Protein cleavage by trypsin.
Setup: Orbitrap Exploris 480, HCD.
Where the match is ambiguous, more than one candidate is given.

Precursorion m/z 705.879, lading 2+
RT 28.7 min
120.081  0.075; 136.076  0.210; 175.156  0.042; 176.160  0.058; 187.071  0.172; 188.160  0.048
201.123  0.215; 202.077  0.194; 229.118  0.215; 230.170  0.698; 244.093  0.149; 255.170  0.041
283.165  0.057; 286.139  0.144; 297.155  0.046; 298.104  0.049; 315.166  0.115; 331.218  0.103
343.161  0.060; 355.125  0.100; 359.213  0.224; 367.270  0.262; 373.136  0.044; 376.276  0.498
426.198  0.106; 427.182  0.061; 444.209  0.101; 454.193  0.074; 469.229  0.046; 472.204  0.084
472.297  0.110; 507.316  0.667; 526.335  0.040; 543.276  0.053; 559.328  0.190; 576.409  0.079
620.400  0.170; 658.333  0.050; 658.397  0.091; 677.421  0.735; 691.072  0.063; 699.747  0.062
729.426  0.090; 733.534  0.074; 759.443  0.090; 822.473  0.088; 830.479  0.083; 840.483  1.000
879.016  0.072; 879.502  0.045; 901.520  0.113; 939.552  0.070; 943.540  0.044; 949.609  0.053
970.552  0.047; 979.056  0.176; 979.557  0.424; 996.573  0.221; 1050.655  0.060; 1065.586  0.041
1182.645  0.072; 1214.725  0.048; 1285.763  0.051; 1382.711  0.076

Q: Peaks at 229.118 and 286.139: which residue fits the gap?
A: The spacing of 57.021 matches glycine (G), whose residue mass is 57.021.

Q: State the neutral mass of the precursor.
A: The calculation (m/z − 1.00728) × 2 returns 1409.743 Da.

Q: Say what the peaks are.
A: 376.276 [y1 +K[+229.1629]]; 507.316 [y2 +M]; 620.400 [y3 +I]; 677.421 [y4 +G]; 840.483 [y5 +Y]; 939.552 [y6 +V]; 996.573 [y7 +G]; 1182.645 [y9 +GE]; 229.118 [b2 +VE]; 286.139 [b3 +G]; 472.204 [b5 +EG]; 454.193 [b5-H2O]; 201.123 [a2]; 444.209 [a5]; 187.071 [int. EG]; 244.093 [int. GEG]; 343.161 [int. GEGV]; 373.136 [int. EGEG]; 136.076 [imm. Y]; 230.170 [intact tag]

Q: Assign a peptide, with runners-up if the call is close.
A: VEGEGVYGIMK[+229.1629] - 0.99

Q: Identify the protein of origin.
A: Peptide chain release factor 1 (prfA, A0A1Z3W5R8, Chryseobacterium indologenes), residues 168 to 178; it is shared, with other genes numbering 1.

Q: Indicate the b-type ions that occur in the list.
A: b2, b3 and b5.